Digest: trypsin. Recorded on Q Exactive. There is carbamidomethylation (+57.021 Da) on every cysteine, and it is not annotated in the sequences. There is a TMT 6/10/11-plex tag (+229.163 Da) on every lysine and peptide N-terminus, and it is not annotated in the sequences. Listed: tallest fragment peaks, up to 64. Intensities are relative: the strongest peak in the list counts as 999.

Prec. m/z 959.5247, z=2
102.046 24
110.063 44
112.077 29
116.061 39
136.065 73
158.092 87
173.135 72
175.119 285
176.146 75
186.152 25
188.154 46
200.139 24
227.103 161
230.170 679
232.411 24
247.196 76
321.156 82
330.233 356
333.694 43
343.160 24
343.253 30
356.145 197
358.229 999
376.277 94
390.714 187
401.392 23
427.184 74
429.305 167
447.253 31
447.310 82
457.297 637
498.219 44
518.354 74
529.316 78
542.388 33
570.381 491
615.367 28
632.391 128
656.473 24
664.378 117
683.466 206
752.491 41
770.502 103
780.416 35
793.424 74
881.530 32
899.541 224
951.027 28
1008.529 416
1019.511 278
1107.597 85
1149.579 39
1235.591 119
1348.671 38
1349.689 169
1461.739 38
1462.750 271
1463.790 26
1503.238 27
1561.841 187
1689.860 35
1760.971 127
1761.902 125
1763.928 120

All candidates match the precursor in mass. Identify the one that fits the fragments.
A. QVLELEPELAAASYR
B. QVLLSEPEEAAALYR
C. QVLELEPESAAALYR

B
Totals of matched b and y ions: 6 for A, 12 for B and 7 for C.

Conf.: 99%
Marked peaks:
158.09 y1-NH3
175.12 y1
227.10 int. EP
230.17 tag ion
321.16 y2-NH3
330.23 a1
343.16 int. EAAA
356.15 int. EPE
358.23 b1
427.18 int. PEEA
429.31 a2
457.30 b2
498.22 int. PEEAA
542.39 a3
570.38 b3
664.38 y6
683.47 b4
752.49 b5-H2O
770.50 b5
793.42 y7
881.53 b6-H2O
899.54 b6
1019.51 y9
1235.59 y11
1348.67 y12